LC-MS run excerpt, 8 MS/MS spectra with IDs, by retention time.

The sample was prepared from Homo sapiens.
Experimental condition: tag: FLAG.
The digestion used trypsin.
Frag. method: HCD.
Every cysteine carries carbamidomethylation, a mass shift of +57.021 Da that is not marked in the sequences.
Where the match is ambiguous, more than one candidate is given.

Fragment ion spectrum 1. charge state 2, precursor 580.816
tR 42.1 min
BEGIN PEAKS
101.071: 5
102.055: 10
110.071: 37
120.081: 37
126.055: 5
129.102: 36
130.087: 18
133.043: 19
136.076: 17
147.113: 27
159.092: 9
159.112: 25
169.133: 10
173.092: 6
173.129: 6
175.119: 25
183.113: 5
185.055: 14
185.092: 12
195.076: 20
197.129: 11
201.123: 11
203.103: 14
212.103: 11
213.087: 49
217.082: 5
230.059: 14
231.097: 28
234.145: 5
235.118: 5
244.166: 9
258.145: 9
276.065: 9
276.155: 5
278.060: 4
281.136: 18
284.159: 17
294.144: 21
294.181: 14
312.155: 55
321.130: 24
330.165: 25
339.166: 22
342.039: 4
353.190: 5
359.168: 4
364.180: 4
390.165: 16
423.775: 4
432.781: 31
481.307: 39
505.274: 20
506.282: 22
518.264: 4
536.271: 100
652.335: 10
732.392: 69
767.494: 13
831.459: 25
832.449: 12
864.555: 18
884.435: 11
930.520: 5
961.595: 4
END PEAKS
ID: [+42.0106]-STVVPVPYEK
Estimated confidence: 99%
Fragment assignments: a1 (102.06), y1-H2O (129.10), y1-NH3 (130.09), imm(Y) (136.08), y1 (147.11), internal VP-CO (169.13), internal TV-CO (173.13), internal TV-H2O (183.11), internal VP (197.13), internal TV (201.12), a2 (203.10), b2-H2O (213.09), b2 (231.10), y2-H2O (258.15), y2 (276.16), internal PVP (294.18), b3-H2O (312.16), b3 (330.17), internal PYE (390.17), y4-H2O (518.26), y4 (536.27), y6 (732.39), y7 (831.46), y8 (930.52)

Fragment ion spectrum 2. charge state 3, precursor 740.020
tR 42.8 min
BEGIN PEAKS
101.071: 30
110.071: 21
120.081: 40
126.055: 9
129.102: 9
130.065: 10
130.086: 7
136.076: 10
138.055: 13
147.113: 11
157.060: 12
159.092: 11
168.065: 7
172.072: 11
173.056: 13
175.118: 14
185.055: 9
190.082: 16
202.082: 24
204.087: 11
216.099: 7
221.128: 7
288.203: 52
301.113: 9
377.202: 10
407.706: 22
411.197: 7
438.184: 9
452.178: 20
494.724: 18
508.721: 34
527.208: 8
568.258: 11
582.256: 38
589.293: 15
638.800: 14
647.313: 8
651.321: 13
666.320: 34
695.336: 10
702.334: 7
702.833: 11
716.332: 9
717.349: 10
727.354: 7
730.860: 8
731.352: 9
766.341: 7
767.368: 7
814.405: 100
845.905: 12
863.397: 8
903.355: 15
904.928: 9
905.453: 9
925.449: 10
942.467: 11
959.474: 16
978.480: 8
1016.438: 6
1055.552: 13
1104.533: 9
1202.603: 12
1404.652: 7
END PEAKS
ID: DGQPAHCHLFLQPQGEDLR
Estimated confidence: 99%
Fragment assignments: imm(Q) (101.07), imm(H) (110.07), imm(F) (120.08), b2 (173.06), y1 (175.12), y2 (288.20), b3 (301.11), y7 2+ (407.71), internal QPQG (411.20), b8 2+ (452.18), b9 2+ (508.72), internal PQGED (527.21), b10 2+ (582.26), y5 (589.29), b11 2+ (638.80), b12 2+ (702.83), internal PAHCHL (716.33), y6 (717.35), y7 (814.41), b8 (903.36), y8-NH3 (925.45), y8 (942.47), y16 2+ (959.47), b9 (1016.44), y9 (1055.55), y10 (1202.60), b12 (1404.65)

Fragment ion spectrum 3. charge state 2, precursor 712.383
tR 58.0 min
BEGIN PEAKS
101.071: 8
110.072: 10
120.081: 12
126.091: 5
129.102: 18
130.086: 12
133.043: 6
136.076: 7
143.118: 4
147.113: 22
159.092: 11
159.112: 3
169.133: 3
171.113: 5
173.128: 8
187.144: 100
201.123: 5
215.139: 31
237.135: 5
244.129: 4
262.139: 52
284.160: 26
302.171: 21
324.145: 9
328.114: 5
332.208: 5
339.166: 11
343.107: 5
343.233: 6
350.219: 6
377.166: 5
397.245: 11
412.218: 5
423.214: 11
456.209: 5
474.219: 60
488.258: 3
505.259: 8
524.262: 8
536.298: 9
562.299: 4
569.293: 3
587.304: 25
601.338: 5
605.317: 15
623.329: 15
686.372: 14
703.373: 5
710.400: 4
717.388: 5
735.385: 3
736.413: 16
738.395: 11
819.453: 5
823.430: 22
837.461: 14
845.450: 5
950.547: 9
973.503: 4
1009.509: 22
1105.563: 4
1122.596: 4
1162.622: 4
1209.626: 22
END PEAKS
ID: TISIWHVLPDDK
Estimated confidence: 99%
Fragment assignments: imm(H) (110.07), y1-H2O (129.10), y1-NH3 (130.09), y1 (147.11), imm(W) (159.09), internal IS-CO (173.13), a2 (187.14), internal IS (201.12), b2 (215.14), internal HV (237.14), y2-H2O (244.13), y2 (262.14), b3-H2O (284.16), b3 (302.17), internal WH (324.15), internal PDD (328.11), internal HVL (350.22), y3 (377.17), b4-H2O (397.25), y7 2+ (412.22), internal WHV (423.21), y4-H2O (456.21), y4 (474.22), y8 2+ (505.26), internal SIWH (524.26), internal IWHV (536.30), y5-H2O (569.29), y5 (587.30), b5 (601.34), y10 2+ (605.32), y6 (686.37), p-H2O 2+ (703.37), a6 (710.40), b6 (738.40), b7-H2O (819.45), y7 (823.43), b7 (837.46), b8 (950.55), y8 (1009.51), y9-NH3 (1105.56), y9 (1122.60), b10 (1162.62), y10 (1209.63)

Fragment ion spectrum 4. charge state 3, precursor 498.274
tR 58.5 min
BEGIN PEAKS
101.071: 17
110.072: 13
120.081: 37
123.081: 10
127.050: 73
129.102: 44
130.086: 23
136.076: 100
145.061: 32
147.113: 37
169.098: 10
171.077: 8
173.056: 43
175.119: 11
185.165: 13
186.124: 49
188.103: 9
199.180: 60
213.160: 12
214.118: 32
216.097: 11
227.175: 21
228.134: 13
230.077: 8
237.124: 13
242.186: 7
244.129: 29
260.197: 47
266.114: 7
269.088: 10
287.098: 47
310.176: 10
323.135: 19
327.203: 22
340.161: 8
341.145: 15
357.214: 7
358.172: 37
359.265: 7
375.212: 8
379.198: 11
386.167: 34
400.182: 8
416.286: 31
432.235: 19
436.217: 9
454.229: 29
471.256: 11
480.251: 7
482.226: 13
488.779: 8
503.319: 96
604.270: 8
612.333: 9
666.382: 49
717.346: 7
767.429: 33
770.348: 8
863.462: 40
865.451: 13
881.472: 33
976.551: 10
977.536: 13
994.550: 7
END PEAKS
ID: GDNVLINTYSGVLK
Estimated confidence: 99%
Fragment assignments: y1-H2O (129.10), y1-NH3 (130.09), imm(Y) (136.08), a2 (145.06), y1 (147.11), b2 (173.06), internal VL-CO (185.17), internal NV-CO (186.12), internal NT-CO (188.10), internal LI-CO (199.18), internal VL (213.16), internal NV (214.12), internal NT (216.10), internal LI (227.18), internal IN (228.13), internal DN (230.08), y2-H2O (242.19), internal SGV (244.13), y2 (260.20), b3-H2O (269.09), b3 (287.10), internal NVL (327.20), internal SGVL (357.21), a4 (358.17), y3 (359.27), y7-H2O 2+ (375.21), b4 (386.17), y4 (416.29), y8-H2O 2+ (432.24), b5-NH3 (482.23), y9-H2O 2+ (488.78), y5 (503.32), b6 (612.33), y6 (666.38), y7 (767.43), y8-H2O (863.46), y8 (881.47), y9-H2O (976.55), y9-NH3 (977.54), y9 (994.55)

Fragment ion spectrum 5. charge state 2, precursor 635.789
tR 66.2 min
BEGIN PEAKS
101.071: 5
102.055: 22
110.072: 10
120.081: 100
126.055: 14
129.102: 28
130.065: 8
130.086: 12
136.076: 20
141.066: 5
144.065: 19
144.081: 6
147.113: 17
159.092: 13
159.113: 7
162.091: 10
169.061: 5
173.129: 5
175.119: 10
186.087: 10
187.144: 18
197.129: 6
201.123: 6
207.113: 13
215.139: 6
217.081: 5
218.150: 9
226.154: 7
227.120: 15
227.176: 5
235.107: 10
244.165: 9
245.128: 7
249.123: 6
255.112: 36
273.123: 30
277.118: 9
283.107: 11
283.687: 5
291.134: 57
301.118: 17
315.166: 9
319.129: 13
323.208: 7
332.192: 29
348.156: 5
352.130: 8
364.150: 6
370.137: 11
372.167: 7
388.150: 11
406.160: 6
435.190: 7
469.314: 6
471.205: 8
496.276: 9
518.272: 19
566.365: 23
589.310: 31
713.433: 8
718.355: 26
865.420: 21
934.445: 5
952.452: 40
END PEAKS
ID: [+42.0106]-EFSFEAWNAK
Estimated confidence: 99%
Fragment assignments: imm(E) (102.06), imm(F) (120.08), y1-H2O (129.10), y1-NH3 (130.09), a1 (144.07), y1 (147.11), imm(W) (159.09), internal NA (186.09), y2-NH3 (201.12), internal FS-CO (207.11), y2 (218.15), internal FS (235.11), internal FE-CO (249.12), internal FE (277.12), a2 (291.13), b2-H2O (301.12), y3-NH3 (315.17), b2 (319.13), y3 (332.19), internal FEA (348.16), internal SFE (364.15), internal AWN (372.17), b3-H2O (388.15), b3 (406.16), internal SFEA (435.19), y4 (518.27), y5 (589.31), y6 (718.36), y7 (865.42), y8-H2O (934.45), y8 (952.45)

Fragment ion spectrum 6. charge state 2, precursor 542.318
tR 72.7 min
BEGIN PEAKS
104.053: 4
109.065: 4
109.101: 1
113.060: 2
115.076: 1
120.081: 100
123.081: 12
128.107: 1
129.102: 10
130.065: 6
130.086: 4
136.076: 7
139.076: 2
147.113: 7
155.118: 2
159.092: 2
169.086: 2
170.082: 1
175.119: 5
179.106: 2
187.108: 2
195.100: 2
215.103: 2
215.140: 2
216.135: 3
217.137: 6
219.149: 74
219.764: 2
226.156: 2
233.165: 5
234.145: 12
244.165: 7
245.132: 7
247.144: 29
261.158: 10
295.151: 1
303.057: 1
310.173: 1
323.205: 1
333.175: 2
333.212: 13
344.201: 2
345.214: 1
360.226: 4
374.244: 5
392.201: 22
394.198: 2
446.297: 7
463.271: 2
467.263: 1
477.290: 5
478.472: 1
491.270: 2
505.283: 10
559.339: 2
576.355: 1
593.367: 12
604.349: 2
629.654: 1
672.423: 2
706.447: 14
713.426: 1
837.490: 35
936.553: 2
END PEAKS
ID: FVMLFLVSK
Estimated confidence: 99%
Fragment assignments: imm(M) (104.05), imm(F) (120.08), y1-H2O (129.10), y1-NH3 (130.09), y1 (147.11), internal VS (187.11), y4-NH3 2+ (215.14), y2-H2O (216.14), internal ML-CO (217.14), a2 (219.15), internal LF-CO (233.17), y2 (234.15), internal ML (245.13), b2 (247.14), internal LF (261.16), y3 (333.21), internal VML (344.20), y6-NH3 2+ (345.21), internal FLV (360.23), internal LFL (374.24), internal MLF (392.20), y4 (446.30), a4 (463.27), b4 (491.27), internal MLFL (505.28), y5 (593.37), y6 (706.45), y7 (837.49), y8 (936.55)

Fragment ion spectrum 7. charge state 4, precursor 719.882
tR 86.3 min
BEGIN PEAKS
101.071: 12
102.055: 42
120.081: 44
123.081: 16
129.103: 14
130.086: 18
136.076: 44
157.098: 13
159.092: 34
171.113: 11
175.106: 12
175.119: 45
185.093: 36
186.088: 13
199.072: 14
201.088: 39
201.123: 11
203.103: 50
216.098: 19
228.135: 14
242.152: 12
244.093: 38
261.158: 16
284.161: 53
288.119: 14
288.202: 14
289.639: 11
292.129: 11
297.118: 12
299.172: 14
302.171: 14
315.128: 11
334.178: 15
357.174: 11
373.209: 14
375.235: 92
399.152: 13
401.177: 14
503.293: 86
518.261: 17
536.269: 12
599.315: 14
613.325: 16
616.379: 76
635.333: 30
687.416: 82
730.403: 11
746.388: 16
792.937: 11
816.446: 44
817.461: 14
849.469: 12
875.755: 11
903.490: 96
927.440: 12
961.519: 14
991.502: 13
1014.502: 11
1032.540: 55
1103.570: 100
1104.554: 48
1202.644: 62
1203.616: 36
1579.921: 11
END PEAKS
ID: TTVAYVINEASQGQLVVAESEALQSLR
Estimated confidence: 99%
Fragment assignments: imm(Q) (101.07), imm(E) (102.06), imm(Y) (136.08), internal VA (171.11), a2 (175.11), y1 (175.12), b2-H2O (185.09), internal QG (186.09), internal EA (201.09), internal TV (201.12), b2 (203.10), internal SQ (216.10), internal IN (228.14), internal QL (242.15), internal NE (244.09), b3-H2O (284.16), internal EAS (288.12), y2 (288.20), internal NEA-H2O (297.12), internal GQL (299.17), b3 (302.17), internal NEA (315.13), internal VAY (334.18), internal INE (357.17), b4 (373.21), y3 (375.24), internal SQGQ (401.18), y4 (503.29), b5-H2O (518.26), b5 (536.27), y5 (616.38), b6 (635.33), y6 (687.42), y8 (903.49), b9 (991.50), y9 (1032.54), y10 (1103.57), y11 (1202.64)

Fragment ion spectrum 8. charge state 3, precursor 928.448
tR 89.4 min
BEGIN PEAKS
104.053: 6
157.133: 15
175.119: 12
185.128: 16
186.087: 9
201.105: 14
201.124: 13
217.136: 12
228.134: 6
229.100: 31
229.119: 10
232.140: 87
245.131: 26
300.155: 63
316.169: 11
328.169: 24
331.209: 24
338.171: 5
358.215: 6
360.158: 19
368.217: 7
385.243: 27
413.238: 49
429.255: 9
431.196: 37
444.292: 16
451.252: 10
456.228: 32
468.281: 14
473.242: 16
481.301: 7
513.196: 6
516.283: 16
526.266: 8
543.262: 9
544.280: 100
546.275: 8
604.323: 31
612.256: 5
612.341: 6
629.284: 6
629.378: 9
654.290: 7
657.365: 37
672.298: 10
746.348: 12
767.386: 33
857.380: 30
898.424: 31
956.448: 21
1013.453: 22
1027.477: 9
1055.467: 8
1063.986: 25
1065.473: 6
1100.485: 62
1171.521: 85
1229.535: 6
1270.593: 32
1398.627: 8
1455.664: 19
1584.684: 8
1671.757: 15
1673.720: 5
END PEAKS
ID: ALDIMIPMVQSEGQVASDMYCLVGR
Estimated confidence: 99%
Fragment assignments: imm(M) (104.05), a2 (157.13), y1 (175.12), b2 (185.13), internal GQ (186.09), internal PM-CO (201.11), internal LD-CO (201.12), internal IM-CO (217.14), internal VQ (228.13), internal PM (229.10), internal LD (229.12), y2 (232.14), internal IM (245.13), b3 (300.16), internal PMV (328.17), y3 (331.21), internal IMI (358.22), internal DIM (360.16), a4 (385.24), b4 (413.24), y4 (444.29), internal PMVQ (456.23), internal LDIM (473.24), a5 (516.28), b5-H2O (526.27), internal PMVQS (543.26), b5 (544.28), y5 (604.32), b6 (657.37), internal PMVQSE (672.30), y6 (767.39), y7 (898.42), y8 (1013.45), y19-NH3 2+ (1055.47), y19 2+ (1063.99), y9 (1100.49), y10 (1171.52), y11 (1270.59), y13 (1455.66), y15 (1671.76)